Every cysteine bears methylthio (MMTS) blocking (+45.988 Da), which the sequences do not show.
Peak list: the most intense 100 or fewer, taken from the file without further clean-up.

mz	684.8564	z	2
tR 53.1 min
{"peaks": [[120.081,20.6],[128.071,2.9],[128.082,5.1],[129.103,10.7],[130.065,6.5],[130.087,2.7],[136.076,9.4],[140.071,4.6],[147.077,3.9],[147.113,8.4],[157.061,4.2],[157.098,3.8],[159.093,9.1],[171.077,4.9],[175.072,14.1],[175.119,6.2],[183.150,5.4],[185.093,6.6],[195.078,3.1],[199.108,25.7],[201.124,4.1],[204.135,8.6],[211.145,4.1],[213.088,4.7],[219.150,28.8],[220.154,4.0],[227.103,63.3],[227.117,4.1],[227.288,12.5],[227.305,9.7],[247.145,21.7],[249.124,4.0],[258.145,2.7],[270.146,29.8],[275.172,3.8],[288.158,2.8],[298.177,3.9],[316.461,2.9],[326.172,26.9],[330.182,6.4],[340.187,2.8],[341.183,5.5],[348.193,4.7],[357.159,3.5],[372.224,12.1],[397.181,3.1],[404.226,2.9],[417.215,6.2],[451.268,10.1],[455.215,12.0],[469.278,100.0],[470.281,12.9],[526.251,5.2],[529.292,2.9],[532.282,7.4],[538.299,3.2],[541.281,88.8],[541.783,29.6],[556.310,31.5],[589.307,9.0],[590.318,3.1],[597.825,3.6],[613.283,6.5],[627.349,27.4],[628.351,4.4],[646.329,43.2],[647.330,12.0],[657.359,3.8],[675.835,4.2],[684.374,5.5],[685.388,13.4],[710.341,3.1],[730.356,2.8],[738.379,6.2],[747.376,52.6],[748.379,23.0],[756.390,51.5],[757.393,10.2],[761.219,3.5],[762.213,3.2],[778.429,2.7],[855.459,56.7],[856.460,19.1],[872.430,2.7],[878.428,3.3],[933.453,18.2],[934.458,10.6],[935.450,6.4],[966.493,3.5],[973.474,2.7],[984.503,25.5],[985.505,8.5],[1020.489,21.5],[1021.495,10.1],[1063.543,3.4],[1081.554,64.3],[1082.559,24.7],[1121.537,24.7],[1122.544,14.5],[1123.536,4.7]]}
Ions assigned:
469.278: y5
541.281: y11++
1081.554: y11
227.103: internal-PE
855.459: y9
756.390: y8
556.310: y6
270.146: b3-H2O
541.783: y11++ M+1
627.349: y7
326.172: internal-PEV
199.108: internal-PE-CO
984.503: y10
1082.559: y11 M+1
856.460: y9 M+1
175.072: b2
470.281: y5 M+1
372.224: y4
455.215: internal-PEVE
129.103: y1-H2O
757.393: y8 M+1
589.307: y12-NH3++
204.135: y2
985.505: y10 M+1
147.113: y1
185.093: internal-SP
613.283: internal-PEVEAS
738.379: y8-H2O
183.150: internal-LP-CO
526.251: internal-PEVEA
628.351: y7 M+1
157.061: b2-H2O
211.145: internal-LP
201.124: internal-SL
298.177: internal-SLP
147.077: a2
157.098: internal-SP-CO
275.172: y3
597.825: y12++
966.493: y10-H2O
1063.543: y11-H2O
538.299: y6-H2O
340.187: internal-LPE
288.158: b3
130.087: y1-NH3
258.145: y3-NH3
Suggested sequence: SSLPEVEASPPAGK
Conf.: 99%
Modifications: none
Formula: C59H97N15O22
Monoisotopic mass: 1367.6933 Da
Mass error: +3.6 ppm
Intensity explained: 63%
Observed mass: 1367.698 Da
Stretches of unproven order: none

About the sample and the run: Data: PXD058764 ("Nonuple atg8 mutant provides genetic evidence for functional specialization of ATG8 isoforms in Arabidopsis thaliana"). Source species: Arabidopsis thaliana. Protease for the digest: trypsin. MS2 spectra: HCD, acquired on Orbitrap Exploris 480.